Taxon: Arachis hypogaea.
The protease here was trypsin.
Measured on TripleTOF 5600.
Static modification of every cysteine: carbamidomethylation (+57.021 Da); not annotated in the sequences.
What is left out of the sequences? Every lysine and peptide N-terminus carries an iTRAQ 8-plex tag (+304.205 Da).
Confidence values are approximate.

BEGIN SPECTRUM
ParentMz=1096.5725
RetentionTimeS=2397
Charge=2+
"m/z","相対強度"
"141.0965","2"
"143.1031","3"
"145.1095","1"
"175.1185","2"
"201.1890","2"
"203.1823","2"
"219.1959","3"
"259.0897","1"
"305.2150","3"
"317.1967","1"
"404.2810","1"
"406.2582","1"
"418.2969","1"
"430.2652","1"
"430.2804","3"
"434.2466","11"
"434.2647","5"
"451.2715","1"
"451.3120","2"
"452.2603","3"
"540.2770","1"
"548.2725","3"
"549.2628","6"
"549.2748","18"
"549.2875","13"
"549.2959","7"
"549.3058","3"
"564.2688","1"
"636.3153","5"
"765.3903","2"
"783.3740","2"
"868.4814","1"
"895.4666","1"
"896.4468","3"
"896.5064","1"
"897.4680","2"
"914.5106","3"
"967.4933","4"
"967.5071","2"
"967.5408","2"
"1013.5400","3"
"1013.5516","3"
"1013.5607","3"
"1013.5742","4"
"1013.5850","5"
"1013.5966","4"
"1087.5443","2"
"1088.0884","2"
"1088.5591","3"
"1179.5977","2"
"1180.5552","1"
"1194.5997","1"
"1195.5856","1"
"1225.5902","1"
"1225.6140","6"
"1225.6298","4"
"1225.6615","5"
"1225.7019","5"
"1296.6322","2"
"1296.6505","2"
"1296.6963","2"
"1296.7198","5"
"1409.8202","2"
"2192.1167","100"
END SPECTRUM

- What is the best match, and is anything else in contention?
  EN[Deamidated]SFLAPDVNLQELAAR
Probability: 0.99
Other possibilities: none

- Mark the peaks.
  y(1) = 175.12 | y(3) = 317.20 | y(4) = 430.28 | y(8) = 914.51 | y(9) = 1013.57 | y(11) = 1225.66 | y(12) = 1296.70 | y(13) = 1409.82 | b(1) = 434.25 | b(2) = 549.29 | b(3) = 636.32 | b(4) = 783.37 | b(5) = 896.45 | b(6) = 967.51 | b(8) = 1179.60 | y(8)-H2O = 896.51 | y(8)-NH3 = 897.47 | b(4)-H2O = 765.39 | a(1) = 406.26 | a(5) = 868.48 | precursor-H2O²⁺ = 1087.54 | precursor-NH3²⁺ = 1088.09 | whole tag = 305.22

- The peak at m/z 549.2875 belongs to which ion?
  For m/z 549.2875, the assignment is b(2): the first 2 residues (EN), charge 1+.

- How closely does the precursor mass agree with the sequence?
  Against the calculated m/z of 1096.5787, the error is -5.6 ppm.

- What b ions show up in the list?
  b1, b2, b3, b4, b5, b6 and b8.

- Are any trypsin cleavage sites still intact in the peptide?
  Zero missed sites.